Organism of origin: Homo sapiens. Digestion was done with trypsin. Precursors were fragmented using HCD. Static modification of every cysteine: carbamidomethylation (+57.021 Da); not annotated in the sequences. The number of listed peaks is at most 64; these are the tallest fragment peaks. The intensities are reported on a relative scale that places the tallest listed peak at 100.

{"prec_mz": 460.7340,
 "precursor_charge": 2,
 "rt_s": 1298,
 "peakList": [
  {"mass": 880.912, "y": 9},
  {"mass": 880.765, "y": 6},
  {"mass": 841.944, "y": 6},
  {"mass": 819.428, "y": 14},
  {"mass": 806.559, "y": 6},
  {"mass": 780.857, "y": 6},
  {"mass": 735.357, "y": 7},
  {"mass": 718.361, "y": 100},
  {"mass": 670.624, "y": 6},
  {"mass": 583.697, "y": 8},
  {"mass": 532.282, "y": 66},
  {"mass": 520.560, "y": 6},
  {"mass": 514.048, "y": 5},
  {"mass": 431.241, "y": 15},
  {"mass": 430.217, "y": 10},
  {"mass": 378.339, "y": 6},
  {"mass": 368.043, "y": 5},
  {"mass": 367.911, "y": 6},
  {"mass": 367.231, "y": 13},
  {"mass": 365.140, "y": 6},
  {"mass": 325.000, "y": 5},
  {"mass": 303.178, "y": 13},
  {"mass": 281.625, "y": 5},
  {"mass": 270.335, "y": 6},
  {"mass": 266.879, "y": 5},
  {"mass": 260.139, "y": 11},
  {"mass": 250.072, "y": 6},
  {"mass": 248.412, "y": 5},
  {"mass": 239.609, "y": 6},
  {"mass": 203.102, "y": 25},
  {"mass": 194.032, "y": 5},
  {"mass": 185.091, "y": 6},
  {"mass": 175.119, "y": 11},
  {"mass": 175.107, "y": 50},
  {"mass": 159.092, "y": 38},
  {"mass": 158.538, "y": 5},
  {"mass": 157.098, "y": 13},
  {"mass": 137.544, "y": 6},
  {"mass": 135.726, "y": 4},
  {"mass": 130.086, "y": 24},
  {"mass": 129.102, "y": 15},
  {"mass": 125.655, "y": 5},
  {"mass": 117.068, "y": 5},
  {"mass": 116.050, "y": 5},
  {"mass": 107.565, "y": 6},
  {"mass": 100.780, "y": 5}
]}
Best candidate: TTWTQQR [99%]
Mods: none; Elemental formula: C39H61N13O13; Intensity explained: 54%; Taxon: Homo sapiens; Stretches of unproven order: none
Assignments: 175.12 [y1], 303.18 [y2], 431.24 [y3], 532.28 [y4], 718.36 [y5], 203.10 [b2], 185.09 [b2-H2O], 175.11 [a2], 159.09 [imm. W]